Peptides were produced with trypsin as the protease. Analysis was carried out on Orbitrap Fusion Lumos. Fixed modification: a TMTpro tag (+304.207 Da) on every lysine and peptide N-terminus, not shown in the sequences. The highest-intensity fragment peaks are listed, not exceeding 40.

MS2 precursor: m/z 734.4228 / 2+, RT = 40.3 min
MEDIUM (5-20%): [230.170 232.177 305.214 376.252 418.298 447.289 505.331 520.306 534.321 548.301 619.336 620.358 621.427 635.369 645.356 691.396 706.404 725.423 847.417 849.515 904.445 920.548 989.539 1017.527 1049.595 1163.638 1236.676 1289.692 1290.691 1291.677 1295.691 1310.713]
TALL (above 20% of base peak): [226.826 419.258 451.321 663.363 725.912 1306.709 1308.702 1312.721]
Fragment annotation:
305.214	intact tag
419.258	b1
451.321	y1
520.306	a2
548.301	b2
619.336	b3
621.427	y3
725.423	p-H2O++
725.912	p-NH3++
847.417	b5
849.515	y5
904.445	b6
920.548	y6
989.539	a7
1017.527	b7
1049.595	y7
Top hit: NEANNGLK, probability 0.99
Elemental formula: C50[13C]14H108N14[15N]4O20 | Calculated monoisotopic mass: 1466.8338 Da | Mass error: -1.9 ppm | Bond coverage: 6 of 7 | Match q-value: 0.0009